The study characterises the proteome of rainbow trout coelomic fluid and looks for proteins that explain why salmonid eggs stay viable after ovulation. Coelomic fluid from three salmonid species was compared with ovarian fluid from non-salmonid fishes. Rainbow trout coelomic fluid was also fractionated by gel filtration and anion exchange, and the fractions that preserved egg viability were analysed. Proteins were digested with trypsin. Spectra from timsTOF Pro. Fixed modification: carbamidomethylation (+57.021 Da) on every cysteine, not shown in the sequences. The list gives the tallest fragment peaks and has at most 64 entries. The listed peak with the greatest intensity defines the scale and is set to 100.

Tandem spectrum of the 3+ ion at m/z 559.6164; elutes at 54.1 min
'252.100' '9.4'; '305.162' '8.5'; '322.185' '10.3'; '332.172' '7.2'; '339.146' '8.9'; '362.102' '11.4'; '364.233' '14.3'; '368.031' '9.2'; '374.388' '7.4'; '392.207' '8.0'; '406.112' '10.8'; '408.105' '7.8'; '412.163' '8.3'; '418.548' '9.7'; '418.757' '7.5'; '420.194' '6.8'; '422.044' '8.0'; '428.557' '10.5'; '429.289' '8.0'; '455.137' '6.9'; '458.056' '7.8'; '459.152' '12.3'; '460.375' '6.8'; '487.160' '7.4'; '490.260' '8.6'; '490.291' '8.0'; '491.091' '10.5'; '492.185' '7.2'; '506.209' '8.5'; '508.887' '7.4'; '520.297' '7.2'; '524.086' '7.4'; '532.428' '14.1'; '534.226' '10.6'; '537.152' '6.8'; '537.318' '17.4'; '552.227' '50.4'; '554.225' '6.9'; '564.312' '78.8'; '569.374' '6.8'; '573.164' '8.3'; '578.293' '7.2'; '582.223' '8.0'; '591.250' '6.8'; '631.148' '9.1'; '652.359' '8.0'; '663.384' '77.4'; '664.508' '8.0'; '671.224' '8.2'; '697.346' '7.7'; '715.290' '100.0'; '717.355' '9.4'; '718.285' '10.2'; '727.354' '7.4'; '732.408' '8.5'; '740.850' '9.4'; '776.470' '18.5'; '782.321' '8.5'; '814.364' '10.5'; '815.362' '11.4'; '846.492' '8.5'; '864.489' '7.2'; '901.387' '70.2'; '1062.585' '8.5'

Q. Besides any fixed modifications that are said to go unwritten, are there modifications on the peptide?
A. None.

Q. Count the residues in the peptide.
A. It has 14 residues.

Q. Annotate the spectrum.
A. 552.23 -> y4; 715.29 -> y5; 814.36 -> y6; 901.39 -> y7; 364.23 -> b3; 564.31 -> b5; 663.38 -> b6; 776.47 -> b7

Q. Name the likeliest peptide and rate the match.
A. ILHAEVISVYCMNK - 0.90

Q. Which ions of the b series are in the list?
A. b3, b5, b6 and b7.